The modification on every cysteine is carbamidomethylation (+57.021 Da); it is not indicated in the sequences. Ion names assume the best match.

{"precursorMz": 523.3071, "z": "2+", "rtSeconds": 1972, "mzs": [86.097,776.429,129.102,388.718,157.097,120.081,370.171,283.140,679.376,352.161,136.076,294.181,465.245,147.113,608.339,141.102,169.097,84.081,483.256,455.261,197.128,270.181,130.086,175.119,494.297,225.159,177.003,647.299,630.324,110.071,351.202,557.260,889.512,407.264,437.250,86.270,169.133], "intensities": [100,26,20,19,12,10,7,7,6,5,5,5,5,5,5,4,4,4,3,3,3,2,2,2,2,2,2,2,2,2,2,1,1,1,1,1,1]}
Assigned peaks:
- 84.081: K-17 immonium
- 86.097: L/I immonium
- 120.081: F immonium
- 129.102: a2
- 130.086: y1-17
- 141.102: int PA-28
- 147.113: y1
- 157.097: b2
- 169.097: int PA
- 270.181: b3
- 283.140: int PAN
- 294.181: y2
- 370.171: int PANS
- 388.718: y7(2+)
- 407.264: y3
- 483.256: int PANSI
- 494.297: y4
- 608.339: y5
- 630.324: int PANSIF
- 679.376: y6
- 776.429: y7
- 889.512: y8
Possible sequences:
#1 GVIPANSIFK | 99%
Molecular formula: C49H80N12O13
Monoisotopic mass: 1044.5968 Da
Precursor error: +2.7 ppm
Matched intensity: 87%
Neutral mass: 1044.600 Da
Order not shown by the fragments: G1-V2

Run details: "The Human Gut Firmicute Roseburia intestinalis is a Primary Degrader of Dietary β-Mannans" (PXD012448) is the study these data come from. Organism: Roseburia intestinalis L1-82. Recorded for this sample: strain: L1-82; genome: PRJNA30005; medium: YCFA with 0.5% glucose; time: mid-exponential phase. Proteins were proteolysed with trypsin. Mass spectrometer Q Exactive, fragmentation HCD.